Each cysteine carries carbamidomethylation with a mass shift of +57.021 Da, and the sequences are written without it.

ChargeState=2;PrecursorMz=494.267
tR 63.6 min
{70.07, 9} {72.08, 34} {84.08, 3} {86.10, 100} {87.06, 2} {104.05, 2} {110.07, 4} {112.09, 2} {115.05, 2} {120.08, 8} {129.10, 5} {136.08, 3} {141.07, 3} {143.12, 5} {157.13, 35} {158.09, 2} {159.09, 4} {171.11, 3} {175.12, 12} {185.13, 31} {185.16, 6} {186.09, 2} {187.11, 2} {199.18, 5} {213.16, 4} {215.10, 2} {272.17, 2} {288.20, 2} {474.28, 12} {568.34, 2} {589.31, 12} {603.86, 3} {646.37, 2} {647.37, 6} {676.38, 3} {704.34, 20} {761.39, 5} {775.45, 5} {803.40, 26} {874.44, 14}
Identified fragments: 72.08 = Imm-V, 86.10 = Imm-L/I, 112.09 = Imm-R-NH3, 143.12 = int. AV-CO, 157.13 = a2, 158.09 = y1-NH3, 159.09 = Imm-W, 171.11 = int. AV, 175.12 = y1, 185.13 = b2, 187.11 = int. VD-CO, 215.10 = int. VD, 288.20 = y2, 474.28 = y3, 589.31 = y4, 704.34 = y5, 803.40 = y6, 874.44 = y7
Peptide call: LAVDDWIR
How sure: near certain, 99%
Lower-ranked matches: none
Chemical formula: C45H70N12O13; Calculated monoisotopic mass: 986.5185 Da; Bonds covered: 7 of 7; Protein: histidine kinase (MXAN_4640, Q1D3G7); Taxon: Myxococcus xanthus; Neutral mass: 986.519 Da

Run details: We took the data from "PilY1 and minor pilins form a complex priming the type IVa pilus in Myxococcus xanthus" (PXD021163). The sample derives from Myxococcus xanthus DK 1622. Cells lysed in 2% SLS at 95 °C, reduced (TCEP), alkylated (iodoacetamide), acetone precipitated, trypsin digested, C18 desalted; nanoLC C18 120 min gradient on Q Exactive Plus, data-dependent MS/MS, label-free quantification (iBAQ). Recorded for this sample: strain: DK1622 derivative. Proteins were digested with trypsin.